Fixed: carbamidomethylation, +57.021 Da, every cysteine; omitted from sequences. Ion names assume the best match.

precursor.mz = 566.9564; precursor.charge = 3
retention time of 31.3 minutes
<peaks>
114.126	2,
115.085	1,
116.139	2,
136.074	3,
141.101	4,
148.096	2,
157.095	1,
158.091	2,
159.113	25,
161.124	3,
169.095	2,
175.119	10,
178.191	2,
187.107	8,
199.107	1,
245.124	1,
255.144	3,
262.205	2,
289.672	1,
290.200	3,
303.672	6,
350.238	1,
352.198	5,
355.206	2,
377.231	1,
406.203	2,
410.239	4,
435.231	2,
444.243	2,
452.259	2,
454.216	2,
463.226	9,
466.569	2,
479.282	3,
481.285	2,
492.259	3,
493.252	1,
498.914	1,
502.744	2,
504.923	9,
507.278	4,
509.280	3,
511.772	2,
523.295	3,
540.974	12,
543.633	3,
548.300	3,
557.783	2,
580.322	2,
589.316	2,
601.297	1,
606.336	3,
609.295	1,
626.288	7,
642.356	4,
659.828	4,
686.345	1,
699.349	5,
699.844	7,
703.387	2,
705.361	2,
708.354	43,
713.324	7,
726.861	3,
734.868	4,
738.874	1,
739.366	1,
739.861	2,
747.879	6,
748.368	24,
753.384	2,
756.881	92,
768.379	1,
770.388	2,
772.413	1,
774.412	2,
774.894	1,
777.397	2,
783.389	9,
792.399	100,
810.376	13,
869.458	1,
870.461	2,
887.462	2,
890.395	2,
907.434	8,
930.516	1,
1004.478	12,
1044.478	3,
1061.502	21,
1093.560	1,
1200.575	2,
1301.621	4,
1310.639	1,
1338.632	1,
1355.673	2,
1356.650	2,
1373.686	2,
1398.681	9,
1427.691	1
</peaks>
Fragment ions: 136.074 -> Y immonium; 158.091 -> y1-NH3; 159.113 -> a2; 169.095 -> b2-H2O; 175.119 -> y1; 187.107 -> b2; 199.107 -> int. PT; 245.124 -> y2-NH3; 406.203 -> y4; 452.259 -> int. PPTR; 454.216 -> y9++; 463.226 -> y5; 502.744 -> y10++; 504.923 -> y15+++; 509.280 -> int. PPTRG; 606.336 -> int. PPTRGP; 626.288 -> y6; 659.828 -> y13++; 699.349 -> y14-H2O++; 699.844 -> y14-NH3++; 708.354 -> y14++; 713.324 -> y7; 747.879 -> y15-H2O++; 748.368 -> y15-NH3++; 756.881 -> y15++; 783.389 -> y16-H2O++; 792.399 -> y16++; 810.376 -> y8; 890.395 -> y9-NH3; 907.434 -> y9; 1004.478 -> y10; 1044.478 -> y11-NH3; 1061.502 -> y11; 1200.575 -> y12-NH3; 1301.621 -> y13-NH3; 1398.681 -> y14-NH3
Top hit: (+28.03)-SAPPTRGPPPSYGGSSR, good
Modifications: dimethylation on the N-terminus; Mass error: -0.7 ppm; Bond coverage: 13 of 16; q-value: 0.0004; Observed mass: 1697.847 Da; Stretches of unproven order: T5-R6, G14-S16

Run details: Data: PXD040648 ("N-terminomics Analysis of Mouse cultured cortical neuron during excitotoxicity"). This sample is of Mus musculus origin. Sample details: strain: C57BL/6; material: primary cortical neurons (embryonic, 7 days in vitro); medium: neurobasal medium with B27; extract: N-terminal peptide enrichment (TAILS); fraction: fraction 1. Digested with trypsin. Peptides were fragmented with HCD and the spectra were recorded on LTQ Orbitrap.